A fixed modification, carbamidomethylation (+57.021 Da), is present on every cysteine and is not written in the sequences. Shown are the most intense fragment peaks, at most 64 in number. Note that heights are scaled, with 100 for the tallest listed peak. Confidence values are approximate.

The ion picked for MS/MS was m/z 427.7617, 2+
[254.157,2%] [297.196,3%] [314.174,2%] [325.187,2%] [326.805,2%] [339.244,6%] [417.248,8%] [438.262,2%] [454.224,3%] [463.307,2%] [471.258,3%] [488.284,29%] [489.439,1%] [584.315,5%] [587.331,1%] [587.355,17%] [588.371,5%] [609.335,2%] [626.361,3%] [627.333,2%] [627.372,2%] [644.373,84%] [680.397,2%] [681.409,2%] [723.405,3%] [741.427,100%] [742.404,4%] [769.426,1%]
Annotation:
ion	m/z
y3	417.248
y4	488.284
y5	587.355
y6	644.373
y7	741.427
b7	680.397
y4-NH3	471.258
y6-H2O	626.361
y6-NH3 2+	314.174
y7-H2O	723.405
internal-PGVA	325.187
Candidate peptides:
  LPGVAIER 90%
Modifications: none; Error: +7.8 ppm; Intensity explained: 85%; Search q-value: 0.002; From protein: TonB-dependent receptor (CCNA_01047, A0A0H3C715); Protein positions: 92-99; Observed mass: 853.509 Da

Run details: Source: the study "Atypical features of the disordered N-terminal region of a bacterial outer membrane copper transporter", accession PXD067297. organism=Caulobacter vibrioides NA1000. Sample conditions: strain: NA1000; medium: PYE. The sample was digested using trypsin. Source instrument: timsTOF Pro.